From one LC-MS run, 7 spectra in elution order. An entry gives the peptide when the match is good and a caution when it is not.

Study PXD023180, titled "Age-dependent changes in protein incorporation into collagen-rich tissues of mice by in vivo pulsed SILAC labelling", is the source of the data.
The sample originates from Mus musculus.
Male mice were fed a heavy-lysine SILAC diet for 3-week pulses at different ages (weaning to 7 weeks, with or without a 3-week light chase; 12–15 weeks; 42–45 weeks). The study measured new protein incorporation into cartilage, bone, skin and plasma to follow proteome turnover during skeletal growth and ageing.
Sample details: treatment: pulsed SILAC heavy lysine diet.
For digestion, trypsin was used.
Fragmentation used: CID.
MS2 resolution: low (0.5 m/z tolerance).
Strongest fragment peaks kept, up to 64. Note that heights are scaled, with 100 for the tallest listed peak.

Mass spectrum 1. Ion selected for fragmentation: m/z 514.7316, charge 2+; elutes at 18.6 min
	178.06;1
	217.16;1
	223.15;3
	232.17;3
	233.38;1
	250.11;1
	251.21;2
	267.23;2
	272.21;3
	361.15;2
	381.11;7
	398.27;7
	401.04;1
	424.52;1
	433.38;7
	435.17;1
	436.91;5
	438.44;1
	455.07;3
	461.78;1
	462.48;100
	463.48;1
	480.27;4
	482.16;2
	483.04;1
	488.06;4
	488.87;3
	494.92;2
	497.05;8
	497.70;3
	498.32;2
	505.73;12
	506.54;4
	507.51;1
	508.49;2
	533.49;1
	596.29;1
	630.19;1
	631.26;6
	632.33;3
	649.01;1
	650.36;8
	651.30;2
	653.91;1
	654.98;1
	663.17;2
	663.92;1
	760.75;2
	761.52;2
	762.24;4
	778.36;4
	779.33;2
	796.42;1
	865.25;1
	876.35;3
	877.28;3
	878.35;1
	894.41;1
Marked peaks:
* 267.23 = y2 +NK(+6.02)
* 398.27 = y3 +M
* 650.36 = y5 +HD
* 778.36 = y6 +Q
* 433.38 = y7^2+ +S
* 631.26 = b5
* 762.24 = b6 +M
* 876.35 = b7 +N
* 223.15 = a2
* 505.73 = prec-18^2+
* 651.30 = y5 isotope
* 779.33 = y6 isotope
Leading candidate: YSQHDMNK(+6.02)
Confidence: very high, 99%
Modifications: a heavy SILAC label on K8 | Chemical formula: C36[13C]6H63N13O15S | Calculated monoisotopic mass: 1027.4489 Da | Precursor mass error: -0.2 ppm | Species: Mus musculus | Neutral mass: 1027.449 Da | Order taken from the database: H4-D5

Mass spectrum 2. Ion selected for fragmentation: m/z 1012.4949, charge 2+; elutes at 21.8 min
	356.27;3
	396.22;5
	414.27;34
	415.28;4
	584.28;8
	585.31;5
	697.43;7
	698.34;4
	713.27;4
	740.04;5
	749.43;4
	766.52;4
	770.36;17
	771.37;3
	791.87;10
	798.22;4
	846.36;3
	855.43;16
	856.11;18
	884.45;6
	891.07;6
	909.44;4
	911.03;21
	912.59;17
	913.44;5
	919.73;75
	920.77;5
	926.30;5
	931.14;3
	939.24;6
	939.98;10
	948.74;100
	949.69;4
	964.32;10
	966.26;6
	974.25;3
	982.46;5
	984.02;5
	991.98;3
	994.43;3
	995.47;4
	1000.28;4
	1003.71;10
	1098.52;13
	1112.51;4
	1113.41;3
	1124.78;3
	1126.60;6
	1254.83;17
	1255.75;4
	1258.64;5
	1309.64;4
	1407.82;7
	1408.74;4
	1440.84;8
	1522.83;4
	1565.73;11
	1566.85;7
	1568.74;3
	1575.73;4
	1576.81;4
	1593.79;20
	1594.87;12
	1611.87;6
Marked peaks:
* 414.27 = y4
* 697.43 = y7 +P(+15.99)GI
* 912.59 = y10 +AGS
* 1098.52 = y12 +GE
* 1254.83 = y13 +R
* 1440.84 = y15 +GE
* 919.73 = y19^2+
* 984.02 = y20^2+ +E
* 770.36 = b8
* 926.30 = b9 +R
* 1112.51 = b11 +GE
* 396.22 = y4-18
* 766.52 = y8-18
* 909.44 = b9-17
* 1309.64 = b14-18
* 1593.79 = b17-17
* 1003.71 = prec-18^2+
* 415.28 = y4 isotope
* 771.37 = b8 isotope
* 913.44 = y10 isotope
* 1113.41 = b11 isotope
* 1255.75 = y13 isotope
* 1594.87 = b17-17 isotope
Leading candidate: GEP(+15.99)GARGERGEAGSP(+15.99)GIP(+15.99)GPK
Confidence: moderate, 65%
Neutral mass: 2022.975 Da

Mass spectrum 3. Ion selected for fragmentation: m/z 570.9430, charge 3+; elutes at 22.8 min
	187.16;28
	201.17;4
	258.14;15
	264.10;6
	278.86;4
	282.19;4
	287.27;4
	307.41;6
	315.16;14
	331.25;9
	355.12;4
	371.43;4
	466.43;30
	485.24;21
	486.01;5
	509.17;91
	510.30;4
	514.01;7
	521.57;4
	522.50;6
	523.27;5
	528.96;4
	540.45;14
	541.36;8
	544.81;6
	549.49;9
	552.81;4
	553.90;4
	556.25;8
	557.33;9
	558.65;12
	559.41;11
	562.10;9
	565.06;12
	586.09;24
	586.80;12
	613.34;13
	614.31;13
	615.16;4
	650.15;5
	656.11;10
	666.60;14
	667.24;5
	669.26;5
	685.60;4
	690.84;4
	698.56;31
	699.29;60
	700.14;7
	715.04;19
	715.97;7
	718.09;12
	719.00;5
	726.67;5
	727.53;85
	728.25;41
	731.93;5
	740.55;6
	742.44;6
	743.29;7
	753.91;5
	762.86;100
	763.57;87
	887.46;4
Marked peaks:
* 331.25 = y3 +GVR
* 556.25 = y5 +PQ
* 613.34 = y6 +G
* 742.44 = y7 +E
* 557.33 = y11^2+
* 586.09 = y12^2+ +G
* 699.29 = y14^2+ +PQ(+0.98)
* 466.43 = y14^3+
* 727.53 = y15^2+ +G
* 762.86 = y16^2+ +A
* 509.17 = y16^3+
* 187.16 = b2 +GE
* 258.14 = b3 +A
* 315.16 = b4 +G
* 669.26 = b8
* 485.24 = b11^2+ +RGS
* 565.06 = prec-18^3+
Leading candidate: GEAGPQ(+0.98)GARGSEGPQGVR
Confidence: moderate, 80%
Neutral mass: 1709.807 Da

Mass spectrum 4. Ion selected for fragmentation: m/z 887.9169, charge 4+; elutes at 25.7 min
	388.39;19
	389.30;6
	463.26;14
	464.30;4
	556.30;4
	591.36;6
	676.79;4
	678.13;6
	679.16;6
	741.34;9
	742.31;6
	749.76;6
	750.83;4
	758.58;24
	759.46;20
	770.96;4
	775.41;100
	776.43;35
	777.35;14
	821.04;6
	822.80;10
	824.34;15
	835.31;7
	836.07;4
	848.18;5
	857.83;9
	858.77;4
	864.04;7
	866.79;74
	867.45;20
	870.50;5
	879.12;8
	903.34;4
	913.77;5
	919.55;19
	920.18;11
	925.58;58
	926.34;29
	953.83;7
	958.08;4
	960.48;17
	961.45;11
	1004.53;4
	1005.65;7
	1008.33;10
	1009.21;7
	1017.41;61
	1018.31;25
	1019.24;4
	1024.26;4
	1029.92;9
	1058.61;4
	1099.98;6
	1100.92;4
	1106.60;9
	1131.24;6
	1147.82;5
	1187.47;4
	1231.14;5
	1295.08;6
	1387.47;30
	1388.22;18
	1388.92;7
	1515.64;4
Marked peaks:
* 463.26 = y5
* 591.36 = y6 +Q
* 775.41 = y8 +PS
* 388.39 = y8^2+
* 903.34 = y9 +Q
* 960.48 = y10 +G
* 1515.64 = y15
* 758.58 = y15^2+
* 866.79 = y17^2+ +SQ(+0.98)
* 1017.41 = b20^2+
* 1231.14 = b24^2+
* 1295.08 = b25^2+ +Q
* 1387.47 = b27^2+ +GQ
* 925.58 = b27^3+
* 1029.92 = b30^3+ +PSQ
* 1106.60 = b33^3+ +SGS
* 822.80 = b16^2+ or y16^2+
* 464.30 = y5 isotope
* 776.43 = y8 isotope
* 961.45 = y10 isotope
Leading candidate: GSVHGQLVRPQGPSQDSSSQ(+0.98)PQDSQGQPSQSGSGR
Confidence: very low, 10%
Also possible: GSVHGQLVRPQGPSQ(+0.98)DSSSQPQDSQGQPSQSGSGR - very low, 10%; GSVHGQLVRPQ(+0.98)GPSQDSSSQPQDSQGQPSQSGSGR - very low, 10%; GSVHGQ(+0.98)LVRPQGPSQDSSSQPQDSQGQPSQSGSGR - very low, 5%
The site of the modification is ambiguous.
Neutral mass: 3547.638 Da

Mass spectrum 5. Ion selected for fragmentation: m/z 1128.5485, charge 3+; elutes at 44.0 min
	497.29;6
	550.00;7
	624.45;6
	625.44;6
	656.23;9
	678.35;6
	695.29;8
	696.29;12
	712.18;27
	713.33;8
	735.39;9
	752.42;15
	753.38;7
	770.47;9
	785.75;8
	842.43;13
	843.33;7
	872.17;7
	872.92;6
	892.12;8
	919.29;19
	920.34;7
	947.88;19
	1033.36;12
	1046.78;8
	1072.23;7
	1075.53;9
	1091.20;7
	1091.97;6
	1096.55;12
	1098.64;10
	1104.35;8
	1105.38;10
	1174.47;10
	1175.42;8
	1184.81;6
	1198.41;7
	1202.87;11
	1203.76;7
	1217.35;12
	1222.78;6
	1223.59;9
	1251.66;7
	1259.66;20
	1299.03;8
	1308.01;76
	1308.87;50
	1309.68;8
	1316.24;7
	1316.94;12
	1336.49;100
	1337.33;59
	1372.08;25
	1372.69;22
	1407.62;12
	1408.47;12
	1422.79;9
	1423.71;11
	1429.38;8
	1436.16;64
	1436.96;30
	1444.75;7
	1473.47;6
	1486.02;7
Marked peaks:
* 656.23 = y7
* 842.43 = y9 +GE
* 1098.64 = y12 +GAK
* 550.00 = y12^2+
* 1422.79 = y16
* 712.18 = y16^2+
* 919.29 = y20^2+
* 947.88 = y21^2+ +G
* 1046.78 = y23^2+ +PT
* 1075.53 = y24^2+ +G
* 1174.47 = y26^2+ +PT
* 1202.87 = y27^2+ +G
* 1308.01 = y29^2+ +PP(+15.99)
* 872.17 = y29^3+
* 1336.49 = y30^2+ +G
* 1372.08 = y31^2+ +A
* 1407.62 = y32^2+ +A
* 1436.16 = y33^2+ +G
* 1033.36 = y36^3+ +GAV
* 770.47 = b10
* 1251.66 = y14-17
* 497.29 = b6-17
* 696.29 = b9-17
* 752.42 = b10-18
* 1372.69 = b17-17
* 695.29 = b9-18 or b17^2+
* 843.33 = y9 isotope
Leading candidate: GNDGAVGAAGPP(+15.99)GPTGPTGPP(+15.99)GFPGAVGAKGEAGPQGAR
Confidence: very low, 30%
Neutral mass: 3382.624 Da

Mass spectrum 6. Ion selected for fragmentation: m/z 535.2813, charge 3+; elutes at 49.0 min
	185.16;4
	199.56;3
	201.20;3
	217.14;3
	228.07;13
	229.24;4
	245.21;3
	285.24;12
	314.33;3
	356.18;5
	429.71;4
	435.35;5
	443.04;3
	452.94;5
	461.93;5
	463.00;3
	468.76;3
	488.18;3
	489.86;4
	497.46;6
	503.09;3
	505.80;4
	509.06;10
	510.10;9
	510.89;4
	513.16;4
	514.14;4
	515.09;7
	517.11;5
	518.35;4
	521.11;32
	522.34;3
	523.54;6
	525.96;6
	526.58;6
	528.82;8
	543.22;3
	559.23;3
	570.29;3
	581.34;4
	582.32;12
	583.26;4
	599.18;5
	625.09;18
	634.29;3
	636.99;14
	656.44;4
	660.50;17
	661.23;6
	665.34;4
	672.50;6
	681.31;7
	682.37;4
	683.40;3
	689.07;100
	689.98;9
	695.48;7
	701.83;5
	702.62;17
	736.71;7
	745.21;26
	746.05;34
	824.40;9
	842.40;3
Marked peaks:
* 521.11 = y4
* 625.09 = y10^2+
* 689.07 = y11^2+ +Q
* 745.21 = y12^2+ +I
* 228.07 = b2 +NI
* 356.18 = b3 +Q
Leading candidate: NIQVSHQEFSK(+6.02)M(+15.99)K(+6.02)
Confidence: high, 90%
Modifications: a heavy SILAC label on K11, oxidation on M12 and a heavy SILAC label on K13 | Chemical formula: C56[13C]12H110N20O22S | Calculated monoisotopic mass: 1602.8227 Da | Precursor mass error: -0.4 ppm | Species: Mus musculus | Neutral mass: 1602.822 Da | Order taken from the database: V4-F9, S10-K13

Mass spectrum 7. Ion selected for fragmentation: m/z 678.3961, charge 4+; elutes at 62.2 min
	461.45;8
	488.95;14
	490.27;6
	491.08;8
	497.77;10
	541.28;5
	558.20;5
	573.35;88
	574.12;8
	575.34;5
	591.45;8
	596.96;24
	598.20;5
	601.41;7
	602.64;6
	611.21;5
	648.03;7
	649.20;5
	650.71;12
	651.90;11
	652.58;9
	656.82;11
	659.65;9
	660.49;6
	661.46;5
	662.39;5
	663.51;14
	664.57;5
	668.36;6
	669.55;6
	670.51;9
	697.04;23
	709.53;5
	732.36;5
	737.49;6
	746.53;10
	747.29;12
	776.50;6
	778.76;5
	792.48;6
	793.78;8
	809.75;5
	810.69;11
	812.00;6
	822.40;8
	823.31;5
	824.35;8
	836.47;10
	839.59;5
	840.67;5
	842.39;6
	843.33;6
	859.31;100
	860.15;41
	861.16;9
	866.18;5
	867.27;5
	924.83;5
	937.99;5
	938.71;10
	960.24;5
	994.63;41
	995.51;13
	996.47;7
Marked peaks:
* 668.36 = y6
* 491.08 = y9^2+ +VNV
* 697.04 = y13^2+
* 746.53 = y14^2+ +V
* 810.69 = y15^2+ +Q
* 859.31 = y16^2+ +P
* 573.35 = y16^3+
* 737.49 = b7
* 836.47 = b8 +V
* 994.63 = b10 +SA
* 497.77 = b10^2+
* 596.96 = y17^3+ or y11^2+
* 995.51 = b10 isotope
Leading candidate: IK(+6.02)APSFSVSAPQVSIPDVNVNLK(+6.02)GPK(+6.02)
Confidence: high, 90%
Modifications: a heavy SILAC label on K2, a heavy SILAC label on K23 and a heavy SILAC label on K26 | Chemical formula: C104[13C]18H202N32O36 | Calculated monoisotopic mass: 2709.5563 Da | Precursor mass error: -0.4 ppm | Species: Mus musculus | Neutral mass: 2709.555 Da | Order taken from the database: I1-S7, S9-A10, S14-D17, V18-V20, N21-K26